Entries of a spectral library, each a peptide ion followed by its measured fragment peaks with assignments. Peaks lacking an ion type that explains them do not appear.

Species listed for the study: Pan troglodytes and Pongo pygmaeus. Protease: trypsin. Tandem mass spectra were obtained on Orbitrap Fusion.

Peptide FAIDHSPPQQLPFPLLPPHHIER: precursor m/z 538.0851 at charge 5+
101.071 209 imm Q
120.080 373 imm F
175.119 107 y1
191.120 90 a2
324.225 124 internal PLL
403.575 74 y10+++
455.263 124 internal LPFP
499.782 133 y8++
584.282 100 b5
617.814 96 b11++
671.310 216 b6
691.365 90 y5
768.370 119 b7
788.416 428 y6
865.419 75 b8
885.461 999 y7
993.470 247 b9
998.545 83 y8
1121.542 91 b10
1208.690 595 y10
1234.610 185 b11
Reliability: 99%

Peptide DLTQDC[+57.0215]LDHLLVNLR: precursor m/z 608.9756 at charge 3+
175.116 120 y1
201.122 999 a2
288.205 81 y2
402.248 105 y3
501.315 324 y4
614.406 199 y5
626.847 159 y10++
715.276 65 b6-H2O
727.488 200 y6
739.878 179 y12-NH3++
748.395 185 y12++
789.903 110 y13-H2O++
1092.646 179 y9
1367.716 399 y11
1596.819 657 y13
Reliability: 99%